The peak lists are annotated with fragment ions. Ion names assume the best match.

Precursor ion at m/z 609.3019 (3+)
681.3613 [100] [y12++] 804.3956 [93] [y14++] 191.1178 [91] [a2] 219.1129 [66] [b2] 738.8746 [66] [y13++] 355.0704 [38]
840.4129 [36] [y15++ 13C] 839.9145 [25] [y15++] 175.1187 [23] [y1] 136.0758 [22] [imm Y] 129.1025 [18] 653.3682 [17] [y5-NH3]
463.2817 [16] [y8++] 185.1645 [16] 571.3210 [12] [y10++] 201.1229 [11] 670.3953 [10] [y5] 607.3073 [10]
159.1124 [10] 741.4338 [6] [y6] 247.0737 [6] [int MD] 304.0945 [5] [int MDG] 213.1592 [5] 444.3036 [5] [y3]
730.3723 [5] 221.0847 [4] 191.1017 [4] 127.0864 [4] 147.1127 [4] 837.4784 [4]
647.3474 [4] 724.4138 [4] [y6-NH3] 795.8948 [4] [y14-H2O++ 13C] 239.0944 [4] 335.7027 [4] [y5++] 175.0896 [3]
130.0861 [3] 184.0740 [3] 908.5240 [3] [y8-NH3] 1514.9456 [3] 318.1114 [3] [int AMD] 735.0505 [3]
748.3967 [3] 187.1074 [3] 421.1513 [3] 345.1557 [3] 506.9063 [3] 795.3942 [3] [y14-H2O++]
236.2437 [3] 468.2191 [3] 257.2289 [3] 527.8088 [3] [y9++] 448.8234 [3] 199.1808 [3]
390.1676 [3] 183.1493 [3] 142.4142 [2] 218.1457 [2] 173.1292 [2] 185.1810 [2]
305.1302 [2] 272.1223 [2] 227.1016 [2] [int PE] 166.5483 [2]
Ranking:
1. FAMDGYSEALAPELRR, 99%
Modifications: none
Precursor error: +0.5 ppm
Intensity explained: 75%
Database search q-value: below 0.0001
Neutral mass: 1824.884 Da
Residues whose order the peaks leave open: G5-Y6, A9-L10, P12-E13, L14-R15

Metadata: The biological material was derived from Trichoplax sp. H2. Sample conditions: material: whole animals. Protease for the digest: trypsin. Precursors were fragmented using HCD; instrument: Q Exactive.